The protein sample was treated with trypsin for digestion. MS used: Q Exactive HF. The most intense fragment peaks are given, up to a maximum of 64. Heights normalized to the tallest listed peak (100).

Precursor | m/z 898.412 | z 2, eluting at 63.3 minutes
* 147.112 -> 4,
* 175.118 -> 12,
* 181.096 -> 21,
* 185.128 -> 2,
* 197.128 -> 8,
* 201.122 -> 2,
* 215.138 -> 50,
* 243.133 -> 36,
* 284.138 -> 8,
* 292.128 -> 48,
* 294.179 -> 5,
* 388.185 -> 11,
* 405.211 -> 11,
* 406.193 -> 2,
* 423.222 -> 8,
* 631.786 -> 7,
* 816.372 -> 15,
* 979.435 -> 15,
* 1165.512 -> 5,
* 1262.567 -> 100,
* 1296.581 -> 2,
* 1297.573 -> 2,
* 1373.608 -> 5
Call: EIYQPWYTYEEFK (high, 99%)
Modified residues: none; Matched intensity: 87%; Cleavages seen: 9 of 12
Fragment ions: 147.112 is y1; 215.138 is a2; 243.133 is b2; 284.138 is int PW; 292.128 is int YQ; 294.179 is y2; 388.185 is b3-H2O; 405.211 is y3-H2O; 406.193 is b3; 423.222 is y3; 631.786 is y9^2; 816.372 is y6; 979.435 is y7; 1165.512 is y8; 1262.567 is y9; 1373.608 is b10